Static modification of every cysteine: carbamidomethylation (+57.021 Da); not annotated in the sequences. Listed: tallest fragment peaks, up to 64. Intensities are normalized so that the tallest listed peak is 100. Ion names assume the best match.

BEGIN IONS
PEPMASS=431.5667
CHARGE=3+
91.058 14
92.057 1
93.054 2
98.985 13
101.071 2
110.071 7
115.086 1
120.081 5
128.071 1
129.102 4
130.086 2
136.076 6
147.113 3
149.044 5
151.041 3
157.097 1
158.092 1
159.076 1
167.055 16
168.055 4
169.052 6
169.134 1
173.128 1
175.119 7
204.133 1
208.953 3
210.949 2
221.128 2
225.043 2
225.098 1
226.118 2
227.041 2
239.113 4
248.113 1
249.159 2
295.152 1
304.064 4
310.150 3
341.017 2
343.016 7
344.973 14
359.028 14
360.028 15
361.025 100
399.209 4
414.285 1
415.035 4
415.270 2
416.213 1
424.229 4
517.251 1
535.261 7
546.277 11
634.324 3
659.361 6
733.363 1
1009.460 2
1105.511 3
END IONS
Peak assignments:
y1 +R 175.119
y3 +SH 399.209
y4 +F 546.277
y5 +L 659.361
b2 +HT 239.113
b3 +A 310.150
b5 +PQ 535.261
b6 +V 634.324
y1-NH3 158.092
y2-NH3 295.152
b5-H2O 517.251
immonium Q 101.071
immonium H 110.071
immonium F 120.081
Match: HTAPQVLFSHR, 0.99
Modified residues: none; Chemical formula: C58H89N19O15; Mass error: -0.2 ppm; Matched intensity: 19%; Bonds covered: 7 of 10; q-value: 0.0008; Protein: Actin-related protein 2/3 complex subunit 2 (Arpc2, P85970); Residues: 193-203; Protein's organism: Rattus norvegicus; Measured neutral mass: 1291.678 Da; Cleavage: one end was not made by the enzyme

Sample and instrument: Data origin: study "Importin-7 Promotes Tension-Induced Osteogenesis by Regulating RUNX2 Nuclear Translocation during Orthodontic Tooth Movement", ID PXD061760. Source species: Rattus norvegicus. Conditions of this sample: material: bone marrow mesenchymal stem cells (lysate); pull-down: IgG control; extract: immunoprecipitate. Cleavage enzyme: trypsin. Instrument | Q Exactive. These are deconvoluted peaks, so an ion of higher charge, the precursor included, can appear at its 1+ m/z.